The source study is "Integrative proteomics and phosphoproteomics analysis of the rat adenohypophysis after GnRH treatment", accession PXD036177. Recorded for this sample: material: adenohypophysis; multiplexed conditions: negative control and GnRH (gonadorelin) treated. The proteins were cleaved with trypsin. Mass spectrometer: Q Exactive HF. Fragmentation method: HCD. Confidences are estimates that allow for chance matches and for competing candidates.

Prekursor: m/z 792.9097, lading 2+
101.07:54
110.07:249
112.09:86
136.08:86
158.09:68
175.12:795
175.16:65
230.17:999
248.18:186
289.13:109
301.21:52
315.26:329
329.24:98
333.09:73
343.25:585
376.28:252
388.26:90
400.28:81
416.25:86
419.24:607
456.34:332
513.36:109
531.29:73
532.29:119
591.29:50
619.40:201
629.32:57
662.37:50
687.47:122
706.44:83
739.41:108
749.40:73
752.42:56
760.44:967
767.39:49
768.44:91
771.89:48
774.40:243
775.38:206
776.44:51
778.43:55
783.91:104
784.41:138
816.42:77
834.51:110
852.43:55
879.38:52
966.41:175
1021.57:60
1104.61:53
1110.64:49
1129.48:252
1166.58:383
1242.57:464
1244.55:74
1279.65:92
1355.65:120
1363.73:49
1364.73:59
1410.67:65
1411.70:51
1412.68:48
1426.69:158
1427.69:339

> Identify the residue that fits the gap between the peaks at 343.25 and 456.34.
gap=113.09; residue=leucine or isoleucine (L/I); residue mass=113.08

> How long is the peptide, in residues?
Residues: 11.

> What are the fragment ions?
175.12: y1
419.24: y3
591.29: y5
879.38: y7
966.41: y8
1129.48: y9
1242.57: y10
343.25: b1
456.34: b2
619.40: b3
706.44: b4
1166.58: b8
1279.65: b9
158.09: y1-NH3
289.13: y2-NH3
315.26: a1
783.91: p-H2O++
333.09: int. C[Carbamidomethyl]GD
101.07: immonium Q
112.09: immonium R-NH3
136.08: immonium Y
230.17: intact tag
784.41: p-H2O++ isotope

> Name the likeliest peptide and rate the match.
[TMT6plex]-ILYSQC[Carbamidomethyl]GDLMR
Confidence in the match: 0.99
Also possible: nothing close

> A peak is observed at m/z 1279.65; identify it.
The identity of the m/z 1279.65 peak is b9: the first 9 residues (ILYSQCGDL), charge 1+.

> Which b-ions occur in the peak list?
b1, b2, b3, b4, b8 and b9.

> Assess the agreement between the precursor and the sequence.
Error in ppm: +2.9 (calculated m/z 792.9074).

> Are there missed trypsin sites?
It has none.